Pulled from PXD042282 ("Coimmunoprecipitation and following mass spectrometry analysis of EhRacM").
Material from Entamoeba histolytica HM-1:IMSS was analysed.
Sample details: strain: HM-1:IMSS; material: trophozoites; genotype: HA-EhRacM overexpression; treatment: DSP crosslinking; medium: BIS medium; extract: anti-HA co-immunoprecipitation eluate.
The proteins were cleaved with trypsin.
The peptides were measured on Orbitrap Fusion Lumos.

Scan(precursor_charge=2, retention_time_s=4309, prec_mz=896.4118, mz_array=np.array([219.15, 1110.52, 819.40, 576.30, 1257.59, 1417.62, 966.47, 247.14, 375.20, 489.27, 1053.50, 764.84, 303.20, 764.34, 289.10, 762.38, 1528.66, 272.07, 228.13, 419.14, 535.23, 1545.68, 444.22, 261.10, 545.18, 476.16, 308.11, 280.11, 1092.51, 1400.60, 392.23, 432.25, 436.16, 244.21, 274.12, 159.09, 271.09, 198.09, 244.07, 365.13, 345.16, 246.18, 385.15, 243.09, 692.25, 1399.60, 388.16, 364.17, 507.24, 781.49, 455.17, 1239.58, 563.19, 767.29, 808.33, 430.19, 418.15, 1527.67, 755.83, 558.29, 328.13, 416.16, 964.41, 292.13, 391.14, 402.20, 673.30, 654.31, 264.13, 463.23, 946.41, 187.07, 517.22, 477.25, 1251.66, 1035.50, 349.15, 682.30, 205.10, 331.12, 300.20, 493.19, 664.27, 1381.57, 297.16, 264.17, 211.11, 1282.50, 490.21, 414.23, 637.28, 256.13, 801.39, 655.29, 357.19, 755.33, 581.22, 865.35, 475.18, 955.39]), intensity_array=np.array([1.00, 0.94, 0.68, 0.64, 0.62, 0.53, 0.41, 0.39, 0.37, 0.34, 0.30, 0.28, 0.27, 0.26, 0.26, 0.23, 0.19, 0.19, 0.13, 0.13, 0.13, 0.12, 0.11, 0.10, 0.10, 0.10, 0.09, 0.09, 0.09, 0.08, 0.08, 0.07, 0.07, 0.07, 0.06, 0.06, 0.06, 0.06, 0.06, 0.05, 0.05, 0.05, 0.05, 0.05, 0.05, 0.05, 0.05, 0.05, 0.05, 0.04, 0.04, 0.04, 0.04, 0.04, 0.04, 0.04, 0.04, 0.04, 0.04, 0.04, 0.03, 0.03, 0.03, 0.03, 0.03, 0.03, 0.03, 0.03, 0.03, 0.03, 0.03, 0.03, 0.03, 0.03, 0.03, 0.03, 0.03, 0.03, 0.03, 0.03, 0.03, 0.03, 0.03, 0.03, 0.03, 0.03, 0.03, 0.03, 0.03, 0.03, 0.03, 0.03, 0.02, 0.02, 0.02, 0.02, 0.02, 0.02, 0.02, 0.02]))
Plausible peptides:
1) FVQC(+57.02)FGSFGWSGEGVK [confident]
Monoisotopic mass: 1790.8086 Da; Error: +0.2 ppm; Backbone bonds with an ion: 13 of 15; Protein: Type A flavoprotein, putative (EHI_096710, B1N2F9); Residues: 346-361; Organism: Entamoeba histolytica; Neutral mass: 1790.809 Da; Stretches of unproven order: F1-V2, V15-K16
Fragment assignments: 159.09: immonium W, 187.07: internal GE, 205.10: internal FG, 219.15: a2, 228.13: internal VQ, 246.18: y2, 247.14: b2, 261.10: internal QC(+57.02)-CO, 274.12: internal WS, 280.11: internal C(+57.02)F-CO, 289.10: internal QC(+57.02), 292.13: internal FGS, 303.20: y3, 308.11: internal C(+57.02)F, 331.12: internal SGEG, 349.15: internal GSFG, 357.19: b3-H2O, 365.13: internal C(+57.02)FG, 375.20: b3, 388.16: internal VQC(+57.02), 414.23: y4-H2O, 432.25: y4, 436.16: internal QC(+57.02)F, 489.27: y5, 493.19: internal QC(+57.02)FG, 507.24: a4, 535.23: b4, 558.29: y6-H2O, 576.30: y6, 654.31: a5, 682.30: b5, 762.38: y7, 764.34: y14-H2O++, 764.84: y14-H2O++ isotope, 801.39: y8-H2O, 819.40: y8, 966.47: y9, 1035.50: y10-H2O, 1053.50: y10, 1092.51: y11-H2O, 1110.52: y11, 1239.58: y12-H2O, 1257.59: y12, 1399.60: y13-H2O, 1400.60: y13-NH3, 1417.62: y13, 1527.67: y14-H2O, 1545.68: y14